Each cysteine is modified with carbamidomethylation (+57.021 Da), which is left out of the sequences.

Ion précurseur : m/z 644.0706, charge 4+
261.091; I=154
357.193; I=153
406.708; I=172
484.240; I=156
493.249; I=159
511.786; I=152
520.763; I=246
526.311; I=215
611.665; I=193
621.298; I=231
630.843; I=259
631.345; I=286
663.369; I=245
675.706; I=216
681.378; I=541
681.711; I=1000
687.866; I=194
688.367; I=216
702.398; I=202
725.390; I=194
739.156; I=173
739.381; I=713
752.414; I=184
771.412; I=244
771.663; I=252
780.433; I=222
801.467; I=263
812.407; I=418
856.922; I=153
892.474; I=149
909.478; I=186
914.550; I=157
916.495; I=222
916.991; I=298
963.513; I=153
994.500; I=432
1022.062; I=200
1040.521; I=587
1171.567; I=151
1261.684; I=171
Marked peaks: y12+++ (493.249), y5 (621.298), y12++ (739.381), y8 (994.500)
Possible identities:
- TGASLMTTVAYPEEKPIYPEGYR	toss-up
Neutral mass: 2572.253 Da
Probably co-isolated: MENRPLALDMPLSELKNPSIATQHTLHR [z=5] - b2 (261.091), y4 (526.311), y5 (663.369), b7 (812.407), y7 (892.474), y8 (963.513), b9 (1040.521), b10 (1171.567)

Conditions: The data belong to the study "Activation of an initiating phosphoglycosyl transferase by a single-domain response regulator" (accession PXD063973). The biological source of the sample is Myxococcus xanthus DK 1622. Recorded for this sample: strain: DK1622 background; material: cells. For digestion, trypsin was used. Setup: Orbitrap Exploris 480, HCD.